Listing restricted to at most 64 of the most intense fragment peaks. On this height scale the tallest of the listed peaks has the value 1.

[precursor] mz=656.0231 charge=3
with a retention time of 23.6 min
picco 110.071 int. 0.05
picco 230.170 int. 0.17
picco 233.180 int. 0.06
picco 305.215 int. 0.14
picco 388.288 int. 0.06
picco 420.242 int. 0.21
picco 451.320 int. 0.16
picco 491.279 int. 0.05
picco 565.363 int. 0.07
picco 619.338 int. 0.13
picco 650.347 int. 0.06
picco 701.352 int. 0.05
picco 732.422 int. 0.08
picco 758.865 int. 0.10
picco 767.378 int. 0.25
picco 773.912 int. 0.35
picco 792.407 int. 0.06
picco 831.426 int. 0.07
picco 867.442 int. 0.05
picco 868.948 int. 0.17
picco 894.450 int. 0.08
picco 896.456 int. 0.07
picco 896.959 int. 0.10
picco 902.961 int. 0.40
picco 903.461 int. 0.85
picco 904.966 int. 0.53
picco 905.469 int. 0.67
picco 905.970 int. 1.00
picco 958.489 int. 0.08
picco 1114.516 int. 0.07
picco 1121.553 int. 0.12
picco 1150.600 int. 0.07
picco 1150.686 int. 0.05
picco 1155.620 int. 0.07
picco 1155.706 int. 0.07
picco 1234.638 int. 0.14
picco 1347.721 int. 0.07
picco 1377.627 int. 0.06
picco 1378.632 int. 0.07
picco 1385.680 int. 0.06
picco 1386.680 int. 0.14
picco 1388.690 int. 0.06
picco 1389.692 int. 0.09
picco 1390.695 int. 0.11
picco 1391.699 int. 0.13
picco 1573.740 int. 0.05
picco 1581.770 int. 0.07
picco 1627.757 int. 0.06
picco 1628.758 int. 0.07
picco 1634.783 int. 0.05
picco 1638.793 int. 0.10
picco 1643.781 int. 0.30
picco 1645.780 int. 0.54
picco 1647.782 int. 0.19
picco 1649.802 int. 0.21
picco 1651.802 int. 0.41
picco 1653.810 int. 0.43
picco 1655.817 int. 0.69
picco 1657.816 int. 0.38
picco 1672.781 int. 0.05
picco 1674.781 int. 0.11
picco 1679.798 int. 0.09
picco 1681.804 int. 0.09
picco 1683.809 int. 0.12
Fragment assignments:
| m/z | ion |
|---|---|
| 451.320 | y1 +K(tmtpro) |
| 565.363 | y2 +N |
| 958.489 | y6 |
| 1121.553 | y7 +Y |
| 1234.638 | y8 +L |
| 1347.721 | y9 +I |
| 773.912 | y11++ +AQ |
| 420.242 | b1 +(tmtpro)-D |
| 491.279 | b2 +A |
| 619.338 | b3 +Q |
| 732.422 | b4 +I |
| 650.347 | parent-NH3+++ |
| 305.215 | intact tag |
Peptide call: (tmtpro)-DAQILYNAGENK(tmtpro) plus a sodium ion in place of a proton (+21.982 Da), site not determined
ID confidence: low, 40%
Also possible: n/a
Measured neutral mass: 1965.047 Da

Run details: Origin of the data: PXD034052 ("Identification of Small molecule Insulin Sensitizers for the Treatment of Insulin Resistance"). Biological source: Mus musculus. Recorded for this sample: multiplex: pooled TMTpro-16plex channels of mixed experimental conditions. The digesting enzyme was trypsin. The mass spectrometer used was Orbitrap Eclipse, with HCD as the fragmentation method.